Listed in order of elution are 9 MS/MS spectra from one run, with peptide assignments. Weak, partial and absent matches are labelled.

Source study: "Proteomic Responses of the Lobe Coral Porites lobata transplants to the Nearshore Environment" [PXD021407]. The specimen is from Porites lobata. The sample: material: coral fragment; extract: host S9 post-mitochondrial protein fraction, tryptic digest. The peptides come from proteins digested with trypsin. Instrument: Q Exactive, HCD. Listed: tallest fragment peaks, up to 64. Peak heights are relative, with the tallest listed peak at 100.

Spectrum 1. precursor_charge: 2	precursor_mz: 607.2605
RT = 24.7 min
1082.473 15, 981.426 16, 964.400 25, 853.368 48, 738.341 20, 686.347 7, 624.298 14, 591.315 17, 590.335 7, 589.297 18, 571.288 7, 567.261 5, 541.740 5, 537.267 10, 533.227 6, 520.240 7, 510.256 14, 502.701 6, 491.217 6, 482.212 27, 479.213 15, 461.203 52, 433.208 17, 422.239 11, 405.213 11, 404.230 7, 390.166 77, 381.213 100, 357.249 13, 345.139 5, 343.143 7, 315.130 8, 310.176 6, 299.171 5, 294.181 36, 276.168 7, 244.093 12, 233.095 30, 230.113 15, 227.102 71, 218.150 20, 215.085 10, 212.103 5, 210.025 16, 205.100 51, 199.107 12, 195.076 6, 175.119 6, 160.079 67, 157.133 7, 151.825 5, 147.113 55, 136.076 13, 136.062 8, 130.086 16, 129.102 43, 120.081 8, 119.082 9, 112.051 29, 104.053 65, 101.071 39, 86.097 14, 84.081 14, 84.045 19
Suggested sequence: MTQDNSDQFK
Confidence in the match: 0.99
Precursor mass error: -1.4 ppm | Matched intensity: 47% | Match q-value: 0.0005 | Precursor neutral mass: 1212.506 Da | Specificity: one end was not made by the enzyme | Order taken from the database: none
Fragment ions: 104.053 = Imm-M; 147.113 = y1; 205.100 = a2; 853.368 = y7; 129.102 = y1-H2O; 101.071 = Imm-Q; 294.181 = y2; 233.095 = b2; 482.212 = y8-H2O 2+; 964.400 = y8-NH3; 738.341 = y6; 84.045 = Imm-Q-NH3; 981.426 = y8; 130.086 = y1-NH3; 1082.473 = y9; 84.081 = Imm-K-NH3; 624.298 = y5; 422.239 = y3; 405.213 = y3-NH3; 537.267 = y4; 215.085 = b2-H2O; 120.081 = Imm-F; 404.230 = y3-H2O; 343.143 = b3-H2O; 520.240 = y4-NH3; 491.217 = y8 2+; 533.227 = y9-NH3 2+; 345.139 = internal TQD; 541.740 = y9 2+

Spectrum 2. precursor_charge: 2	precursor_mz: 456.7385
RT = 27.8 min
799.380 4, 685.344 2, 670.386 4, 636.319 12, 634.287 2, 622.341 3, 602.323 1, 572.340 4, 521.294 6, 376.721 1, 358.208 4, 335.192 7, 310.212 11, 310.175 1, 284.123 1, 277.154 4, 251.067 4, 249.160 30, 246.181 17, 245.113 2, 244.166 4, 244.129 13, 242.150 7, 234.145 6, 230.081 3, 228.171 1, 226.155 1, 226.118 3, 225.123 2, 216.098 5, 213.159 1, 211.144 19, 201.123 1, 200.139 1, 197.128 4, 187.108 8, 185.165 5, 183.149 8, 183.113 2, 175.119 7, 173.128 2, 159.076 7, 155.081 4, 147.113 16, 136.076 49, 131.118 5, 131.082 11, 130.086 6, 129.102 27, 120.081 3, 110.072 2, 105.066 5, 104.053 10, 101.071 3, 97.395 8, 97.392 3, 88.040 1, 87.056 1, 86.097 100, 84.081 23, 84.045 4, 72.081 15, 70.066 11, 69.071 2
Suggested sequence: LYDSVTSK
Confidence in the match: 0.90
Precursor mass error: +2.7 ppm | Matched intensity: 59% | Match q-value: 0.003 | Precursor neutral mass: 911.462 Da | Specificity: one end was not made by the enzyme | Order taken from the database: S4-V5
Fragment ions: 86.097 = Imm-L/I; 136.076 = Imm-Y; 249.160 = a2; 129.102 = y1-H2O; 84.081 = Imm-K-NH3; 147.113 = y1; 72.081 = Imm-V; 636.319 = y6; 187.108 = internal SV; 335.192 = y3; 234.145 = y2; 521.294 = y5; 130.086 = y1-NH3; 799.380 = y7; 277.154 = b2; 173.128 = internal VT-CO; 183.113 = internal VT-H2O; 201.123 = internal VT; 88.040 = Imm-D

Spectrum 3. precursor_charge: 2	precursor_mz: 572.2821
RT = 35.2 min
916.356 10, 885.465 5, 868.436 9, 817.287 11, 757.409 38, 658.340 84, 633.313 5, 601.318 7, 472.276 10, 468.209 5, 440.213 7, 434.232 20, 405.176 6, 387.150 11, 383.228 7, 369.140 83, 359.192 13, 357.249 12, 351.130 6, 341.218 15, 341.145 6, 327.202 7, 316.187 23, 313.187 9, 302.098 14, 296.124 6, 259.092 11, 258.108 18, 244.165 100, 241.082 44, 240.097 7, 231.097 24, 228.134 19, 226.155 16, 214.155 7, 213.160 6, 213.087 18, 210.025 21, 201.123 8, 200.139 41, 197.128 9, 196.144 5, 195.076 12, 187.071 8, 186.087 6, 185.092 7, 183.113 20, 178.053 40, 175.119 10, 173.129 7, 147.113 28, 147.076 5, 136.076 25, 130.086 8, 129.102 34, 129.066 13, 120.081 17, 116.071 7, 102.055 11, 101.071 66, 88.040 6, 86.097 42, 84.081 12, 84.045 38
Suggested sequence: EEQVGEDLPK
Confidence in the match: 0.99
Precursor mass error: +3.6 ppm | Matched intensity: 69% | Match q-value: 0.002 | Precursor neutral mass: 1142.550 Da | Specificity: one end was not made by the enzyme | Order taken from the database: none
Fragment ions: 244.165 = y2; 658.340 = y6; 369.140 = b3-H2O; 101.071 = Imm-Q; 241.082 = b2-H2O; 86.097 = Imm-L/I; 200.139 = internal QV-CO; 84.045 = Imm-E-H2O; 757.409 = y7; 129.102 = y1-H2O; 147.113 = y1; 231.097 = a2; 434.232 = y8-H2O 2+; 228.134 = internal QV; 258.108 = internal EQ; 226.155 = y2-H2O; 302.098 = internal GED; 84.081 = Imm-K-NH3; 357.249 = y3; 259.092 = b2; 102.055 = a1; 387.150 = b3; 472.276 = y4; 868.436 = y8-NH3; 187.071 = internal GE; 130.086 = y1-NH3; 240.097 = internal EQ-H2O; 601.318 = y5; 88.040 = Imm-D; 885.465 = y8; 468.209 = b4-H2O

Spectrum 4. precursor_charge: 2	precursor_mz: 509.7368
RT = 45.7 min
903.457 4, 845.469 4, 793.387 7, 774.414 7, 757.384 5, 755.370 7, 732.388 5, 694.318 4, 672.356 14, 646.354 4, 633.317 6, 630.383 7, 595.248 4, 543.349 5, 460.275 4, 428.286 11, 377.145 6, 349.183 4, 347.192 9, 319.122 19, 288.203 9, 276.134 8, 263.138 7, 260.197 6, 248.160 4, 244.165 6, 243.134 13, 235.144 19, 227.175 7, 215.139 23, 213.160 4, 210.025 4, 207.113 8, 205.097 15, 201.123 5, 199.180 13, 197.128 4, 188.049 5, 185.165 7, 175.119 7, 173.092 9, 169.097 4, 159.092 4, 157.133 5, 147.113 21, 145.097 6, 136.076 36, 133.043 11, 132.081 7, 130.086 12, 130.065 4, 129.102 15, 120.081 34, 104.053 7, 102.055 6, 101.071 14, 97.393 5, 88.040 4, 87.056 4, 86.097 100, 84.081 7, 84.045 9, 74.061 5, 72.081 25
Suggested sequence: C(+57.02)WDEPALK
Confidence in the match: 0.70
Precursor neutral mass: 1017.459 Da
Fragment ions: 86.097 = Imm-L/I; 147.113 = y1; 319.122 = a2; 129.102 = y1-H2O; 672.356 = y6; 130.086 = y1-NH3; 133.043 = a1; 428.286 = y4; 84.045 = Imm-E-H2O; 84.081 = Imm-K-NH3; 102.055 = Imm-E; 260.197 = y2; 88.040 = Imm-D; 159.092 = Imm-W

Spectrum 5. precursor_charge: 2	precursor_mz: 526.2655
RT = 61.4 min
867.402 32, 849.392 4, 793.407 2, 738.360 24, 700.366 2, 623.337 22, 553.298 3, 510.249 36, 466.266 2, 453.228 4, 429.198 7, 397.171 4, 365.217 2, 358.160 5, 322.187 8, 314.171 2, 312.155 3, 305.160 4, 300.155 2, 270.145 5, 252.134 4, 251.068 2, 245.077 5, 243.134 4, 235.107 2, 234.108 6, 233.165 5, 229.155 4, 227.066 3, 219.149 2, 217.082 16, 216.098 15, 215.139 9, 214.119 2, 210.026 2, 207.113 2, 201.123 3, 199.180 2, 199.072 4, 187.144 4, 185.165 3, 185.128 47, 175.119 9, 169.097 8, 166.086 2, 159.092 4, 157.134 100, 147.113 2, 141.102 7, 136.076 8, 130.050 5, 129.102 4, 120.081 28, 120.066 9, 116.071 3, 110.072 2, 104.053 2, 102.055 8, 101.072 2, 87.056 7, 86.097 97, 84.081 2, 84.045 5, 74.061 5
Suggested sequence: ALEDIGMFR
Confidence in the match: 0.99
Precursor mass error: -0.4 ppm | Matched intensity: 75% | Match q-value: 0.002 | Precursor neutral mass: 1050.516 Da | Specificity: one end was not made by the enzyme | Order taken from the database: A1-L2
Fragment ions: 157.134 = a2; 86.097 = Imm-L/I; 185.128 = b2; 510.249 = y4; 867.402 = y7; 120.081 = Imm-F; 738.360 = y6; 623.337 = y5; 217.082 = internal ED-CO; 175.119 = y1; 215.139 = internal LE-CO; 102.055 = Imm-E; 322.187 = y2; 429.198 = b4; 358.160 = internal LED; 245.077 = internal ED; 84.045 = Imm-E-H2O; 305.160 = y2-NH3; 849.392 = y7-H2O; 453.228 = y3; 243.134 = internal LE; 227.066 = internal ED-H2O; 104.053 = Imm-M; 314.171 = b3

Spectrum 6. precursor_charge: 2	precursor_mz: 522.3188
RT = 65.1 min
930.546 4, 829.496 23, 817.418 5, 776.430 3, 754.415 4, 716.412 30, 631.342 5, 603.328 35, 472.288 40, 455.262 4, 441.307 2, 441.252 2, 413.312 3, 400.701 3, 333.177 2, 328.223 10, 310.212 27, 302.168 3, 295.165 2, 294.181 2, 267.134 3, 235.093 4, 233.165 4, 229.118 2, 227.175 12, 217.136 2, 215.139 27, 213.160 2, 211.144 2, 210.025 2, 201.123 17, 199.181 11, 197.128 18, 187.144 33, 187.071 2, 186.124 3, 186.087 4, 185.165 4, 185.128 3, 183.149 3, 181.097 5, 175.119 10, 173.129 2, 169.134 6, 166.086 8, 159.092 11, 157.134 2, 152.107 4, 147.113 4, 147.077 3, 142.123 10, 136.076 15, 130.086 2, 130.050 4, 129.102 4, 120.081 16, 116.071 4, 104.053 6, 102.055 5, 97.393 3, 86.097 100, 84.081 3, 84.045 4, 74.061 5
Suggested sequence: LTLLMPTVR
Confidence in the match: 0.99
Precursor mass error: +2.1 ppm | Matched intensity: 70% | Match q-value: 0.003 | Precursor neutral mass: 1042.623 Da | Order taken from the database: P6-V8
Fragment ions: 86.097 = Imm-L/I; 472.288 = y4; 603.328 = y5; 187.144 = a2; 716.412 = y6; 215.139 = b2; 310.212 = b3-H2O; 829.496 = y7; 197.128 = b2-H2O; 201.123 = internal TV; 227.175 = internal LL; 199.181 = internal LL-CO; 175.119 = y1; 328.223 = b3; 104.053 = Imm-M; 74.061 = Imm-T; 455.262 = y4-NH3; 930.546 = y8; 413.312 = a4; 302.168 = y5 2+; 173.129 = internal TV-CO; 441.307 = b4

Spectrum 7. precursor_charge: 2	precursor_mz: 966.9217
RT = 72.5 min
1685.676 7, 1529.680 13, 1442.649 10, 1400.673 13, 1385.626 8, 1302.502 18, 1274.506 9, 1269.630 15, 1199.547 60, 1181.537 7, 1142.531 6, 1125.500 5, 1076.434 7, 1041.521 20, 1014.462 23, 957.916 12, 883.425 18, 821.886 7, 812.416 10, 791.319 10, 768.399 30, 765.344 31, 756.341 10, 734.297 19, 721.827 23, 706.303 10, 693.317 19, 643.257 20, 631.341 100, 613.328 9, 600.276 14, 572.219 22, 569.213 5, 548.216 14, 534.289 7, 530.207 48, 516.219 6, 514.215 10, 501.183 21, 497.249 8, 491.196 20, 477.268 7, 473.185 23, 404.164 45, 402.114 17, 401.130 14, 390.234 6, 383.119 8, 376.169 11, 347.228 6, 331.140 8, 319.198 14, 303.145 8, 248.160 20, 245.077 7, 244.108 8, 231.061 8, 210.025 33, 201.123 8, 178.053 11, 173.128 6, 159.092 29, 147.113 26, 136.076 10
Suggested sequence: C(+39.99)FISGWGQMDHPGSAATK
Confidence in the match: 0.75
Precursor neutral mass: 1931.829 Da
Fragment ions: 631.341 = y7; 1199.547 = y12; 530.207 = b5-H2O; 404.164 = b3; 765.344 = y15 2+; 768.399 = y8; 159.092 = Imm-W; 147.113 = y1; 473.185 = b4-H2O; 721.827 = y14 2+; 1014.462 = y10; 491.196 = b4; 248.160 = y2; 734.297 = b6; 693.317 = y13 2+; 1302.502 = b11; 883.425 = y9; 600.276 = y12 2+; 319.198 = y3; 548.216 = b5; 1529.680 = y15; 957.916 = parent-H2O 2+; 376.169 = a3; 1442.649 = y14; 756.341 = y15-H2O 2+; 791.319 = b7; 706.303 = a6; 613.328 = y7-H2O; 1274.506 = a11; 331.140 = internal SGW; 201.123 = internal IS; 1385.626 = y13; 244.108 = internal GW; 821.886 = y16 2+; 477.268 = y5; 534.289 = y6; 1685.676 = b16; 1181.537 = y12-H2O; 1142.531 = y11; 173.128 = internal IS-CO; 390.234 = y4; 1125.500 = y11-NH3

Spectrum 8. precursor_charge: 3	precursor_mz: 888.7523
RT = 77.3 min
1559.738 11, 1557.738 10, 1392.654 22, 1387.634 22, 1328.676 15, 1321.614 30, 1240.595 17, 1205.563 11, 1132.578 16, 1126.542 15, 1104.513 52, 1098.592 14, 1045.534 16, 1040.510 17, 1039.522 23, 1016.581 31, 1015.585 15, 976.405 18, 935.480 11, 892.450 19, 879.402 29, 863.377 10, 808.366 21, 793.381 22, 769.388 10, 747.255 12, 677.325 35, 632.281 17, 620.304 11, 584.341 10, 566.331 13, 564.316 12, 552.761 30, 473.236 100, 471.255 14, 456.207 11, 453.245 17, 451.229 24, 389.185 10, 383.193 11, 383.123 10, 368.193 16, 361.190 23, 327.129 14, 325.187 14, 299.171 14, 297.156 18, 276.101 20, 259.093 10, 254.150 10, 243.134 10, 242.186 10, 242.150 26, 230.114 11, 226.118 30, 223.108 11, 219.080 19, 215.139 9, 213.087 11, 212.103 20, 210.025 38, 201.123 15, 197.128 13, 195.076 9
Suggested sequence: GLQTALKPGMWC(+57.02)DTPQAMGFPNDK selected as M+1
Confidence in the match: 0.90
Matched intensity: 38% | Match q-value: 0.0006 | Precursor neutral mass: 2663.235 Da (M+1 peak) | Order taken from the database: G1-Q3, T4-A5, P8-D13, P15-Q16, P21-K24
Fragment ions: 473.236 = y4; 1104.513 = y10; 677.325 = y6; 552.761 = y10 2+; 879.402 = y8; 808.366 = y7; 297.156 = internal PQA; 976.405 = y17 2+; 453.245 = b5-H2O; 327.129 = internal PND; 471.255 = b5; 299.171 = b3; 566.331 = b6-H2O; 747.255 = internal PGMWC(+57.02)D; 620.304 = y5; 456.207 = y4-NH3; 1559.738 = b14; 383.193 = b4-NH3; 1205.563 = y11; 584.341 = b6

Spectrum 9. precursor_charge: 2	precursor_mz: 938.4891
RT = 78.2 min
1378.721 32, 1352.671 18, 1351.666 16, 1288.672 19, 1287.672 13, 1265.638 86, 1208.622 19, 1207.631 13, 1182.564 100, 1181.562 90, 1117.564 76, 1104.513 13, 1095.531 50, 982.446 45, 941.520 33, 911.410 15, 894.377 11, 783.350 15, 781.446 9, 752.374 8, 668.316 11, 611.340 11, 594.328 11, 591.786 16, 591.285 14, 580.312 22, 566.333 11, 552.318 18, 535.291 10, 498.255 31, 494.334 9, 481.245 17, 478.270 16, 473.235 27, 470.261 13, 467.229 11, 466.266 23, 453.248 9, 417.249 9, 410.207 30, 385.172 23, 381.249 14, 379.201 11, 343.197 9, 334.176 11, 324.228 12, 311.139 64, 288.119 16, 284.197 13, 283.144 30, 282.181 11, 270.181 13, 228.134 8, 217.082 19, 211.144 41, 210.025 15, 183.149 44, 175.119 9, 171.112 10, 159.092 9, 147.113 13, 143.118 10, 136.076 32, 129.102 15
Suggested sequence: YFVLGLPTGSSPLGM(+15.99)YR selected as M+2
Confidence in the match: 0.50
Lower-ranked matches: YFVLGLPTGSSP(+15.99)LGMYR selected as M+2, 0.15
Same sequence; the site is what is uncertain.
Precursor neutral mass: 1874.964 Da (M+2 peak)
Fragment ions (top candidate): 1182.564 = y11 M+1; 1181.562 = y11; 1117.564 = y11-CH4SO; 311.139 = b2; 136.076 = Imm-Y; 410.207 = b3; 283.144 = a2; 580.312 = b5; 1288.672 = y13-CH4SO M+1; 552.318 = a5; 1352.671 = y13 M+1; 591.786 = y11 2+ M+1; 1351.666 = y13; 381.249 = internal LGLP; 591.285 = y11 2+; 270.181 = internal VLG; 1287.672 = y13-CH4SO; 284.197 = internal LGL; 417.249 = internal FVLG; 175.119 = y1; 752.374 = y6